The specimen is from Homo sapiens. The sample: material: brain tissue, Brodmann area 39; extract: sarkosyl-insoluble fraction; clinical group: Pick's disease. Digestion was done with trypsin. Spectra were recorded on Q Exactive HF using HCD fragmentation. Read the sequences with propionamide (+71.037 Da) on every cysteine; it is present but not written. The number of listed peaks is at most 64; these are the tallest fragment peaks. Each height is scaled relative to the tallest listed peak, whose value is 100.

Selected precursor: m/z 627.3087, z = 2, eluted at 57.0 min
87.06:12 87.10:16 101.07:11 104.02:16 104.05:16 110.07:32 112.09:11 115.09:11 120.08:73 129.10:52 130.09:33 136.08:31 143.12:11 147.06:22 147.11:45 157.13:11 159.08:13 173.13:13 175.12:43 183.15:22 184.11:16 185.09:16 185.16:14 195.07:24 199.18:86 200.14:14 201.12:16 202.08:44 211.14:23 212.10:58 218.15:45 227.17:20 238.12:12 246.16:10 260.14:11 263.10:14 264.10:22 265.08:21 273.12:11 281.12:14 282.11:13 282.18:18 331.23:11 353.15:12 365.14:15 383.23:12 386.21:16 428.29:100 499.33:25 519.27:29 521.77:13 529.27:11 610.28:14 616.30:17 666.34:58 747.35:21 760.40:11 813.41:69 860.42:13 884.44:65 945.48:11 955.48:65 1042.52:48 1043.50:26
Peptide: NPSAAFFCVAR
Confidence: 0.99
Modifications: only the fixed ones; Monoisotopic mass: 1252.6023 Da; Explained intensity: 37%; Cleavages seen: 8 of 10; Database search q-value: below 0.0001; Protein's organism: Homo sapiens; Measured neutral mass: 1252.603 Da; Stretches of unproven order: N1-P2, C8-V9
Assignments:
87.06 12 a1
87.10 16 none
101.07 11 none
104.02 16 none
104.05 16 none
110.07 32 none
112.09 11 immonium R-NH3
115.09 11 none
120.08 73 immonium F
129.10 52 none
130.09 33 none
136.08 31 none
143.12 11 none
147.06 22 none
147.11 45 none
157.13 11 none
159.08 13 none
173.13 13 none
175.12 43 y1
183.15 22 none
184.11 16 a2
185.09 16 none
185.16 14 none
195.07 24 b2-NH3
199.18 86 none
200.14 14 none
201.12 16 none
202.08 44 none
211.14 23 none
212.10 58 b2
218.15 45 none
227.17 20 none
238.12 12 none
246.16 10 y2
260.14 11 none
263.10 14 none
264.10 22 none
265.08 21 none
273.12 11 none
281.12 14 b3-H2O
282.11 13 b3-NH3
282.18 18 none
331.23 11 none
353.15 12 b4-NH3
365.14 15 none
383.23 12 none
386.21 16 none
428.29 100 none
499.33 25 none
519.27 29 y4
521.77 13 none
529.27 11 none
610.28 14 none
616.30 17 none
666.34 58 y5
747.35 21 none
760.40 11 none
813.41 69 y6
860.42 13 none
884.44 65 y7
945.48 11 none
955.48 65 y8
1042.52 48 y9
1043.50 26 none